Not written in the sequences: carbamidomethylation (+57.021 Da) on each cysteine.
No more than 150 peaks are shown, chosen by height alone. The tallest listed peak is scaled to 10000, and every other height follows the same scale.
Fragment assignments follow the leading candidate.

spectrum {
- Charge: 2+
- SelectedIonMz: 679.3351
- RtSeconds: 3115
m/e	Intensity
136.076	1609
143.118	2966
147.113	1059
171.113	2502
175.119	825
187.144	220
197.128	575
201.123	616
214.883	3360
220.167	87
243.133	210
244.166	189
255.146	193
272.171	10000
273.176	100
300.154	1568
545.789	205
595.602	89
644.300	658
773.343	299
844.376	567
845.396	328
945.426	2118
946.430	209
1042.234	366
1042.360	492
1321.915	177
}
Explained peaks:
  175.119 y1
  272.171 y2
  644.300 y6
  773.343 y7
  844.376 y8
  945.426 y9
  171.113 b2
  300.154 b3
  255.146 y2-17
  143.118 a2
  243.133 LE internal
  273.176 y2 isotope
  946.430 y9 isotope
Ranking:
1) GLEITAEAADDPR, probability 99%
Calculated mass: 1356.6521 Da | Precursor mass error: +2.6 ppm | Cleavages seen: 8 of 12 | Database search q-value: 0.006 | Neutral mass: 1356.656 Da | Order taken from the database: G1-L2, A8-D11

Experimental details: Protein cleavage by trypsin. Run on Q Exactive.